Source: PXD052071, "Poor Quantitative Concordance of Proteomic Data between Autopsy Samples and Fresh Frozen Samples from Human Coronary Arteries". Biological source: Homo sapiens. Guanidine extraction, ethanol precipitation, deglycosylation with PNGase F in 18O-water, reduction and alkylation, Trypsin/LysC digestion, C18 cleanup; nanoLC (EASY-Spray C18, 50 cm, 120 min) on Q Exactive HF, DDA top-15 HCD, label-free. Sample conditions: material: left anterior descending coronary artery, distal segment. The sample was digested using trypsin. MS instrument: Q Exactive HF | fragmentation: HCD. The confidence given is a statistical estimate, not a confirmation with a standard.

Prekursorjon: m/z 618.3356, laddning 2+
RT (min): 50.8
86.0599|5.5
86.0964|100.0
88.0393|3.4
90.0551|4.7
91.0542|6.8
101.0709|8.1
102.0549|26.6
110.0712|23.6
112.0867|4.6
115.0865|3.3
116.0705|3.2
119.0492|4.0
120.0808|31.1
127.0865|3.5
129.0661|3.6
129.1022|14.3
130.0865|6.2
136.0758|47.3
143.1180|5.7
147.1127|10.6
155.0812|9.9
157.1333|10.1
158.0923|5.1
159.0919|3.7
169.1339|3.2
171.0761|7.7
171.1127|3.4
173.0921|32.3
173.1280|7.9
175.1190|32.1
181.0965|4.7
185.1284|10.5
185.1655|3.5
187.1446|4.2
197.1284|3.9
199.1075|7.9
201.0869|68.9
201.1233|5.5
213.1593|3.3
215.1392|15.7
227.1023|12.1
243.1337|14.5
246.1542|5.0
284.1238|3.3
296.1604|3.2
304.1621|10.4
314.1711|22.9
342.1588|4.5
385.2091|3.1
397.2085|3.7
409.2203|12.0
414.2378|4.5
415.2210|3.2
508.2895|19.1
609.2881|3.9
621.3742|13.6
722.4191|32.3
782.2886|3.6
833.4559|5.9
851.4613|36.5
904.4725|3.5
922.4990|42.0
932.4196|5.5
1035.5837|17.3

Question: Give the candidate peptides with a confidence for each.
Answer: AELAETIVYAR
Estimated confidence: 99%

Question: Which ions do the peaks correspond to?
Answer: 175.12: y1; 246.15: y2; 409.22: y3; 508.29: y4; 621.37: y5; 722.42: y6; 851.46: y7; 922.50: y8; 1035.58: y9; 201.09: b2; 314.17: b3; 385.21: b4; 158.09: y1-NH3; 833.46: y7-H2O; 296.16: b3-H2O; 173.09: a2; 157.13: int(LA-CO); 185.13: int(LA); 185.17: int(IV-CO); 187.14: int(TI-CO); 197.13: int(TI-H2O); 213.16: int(IV); 215.14: int(TI); 243.13: int(EL); 415.22: int(LAET); 86.10: Imm-L/I; 102.05: Imm-E; 112.09: Imm-R-NH3; 136.08: Imm-Y

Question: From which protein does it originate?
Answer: Coiled-coil domain-containing protein 3 (CCDC3, Q9BQI4), residues 37 to 47.

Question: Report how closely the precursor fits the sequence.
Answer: Calculated m/z: 618.3352; error: +0.7 ppm.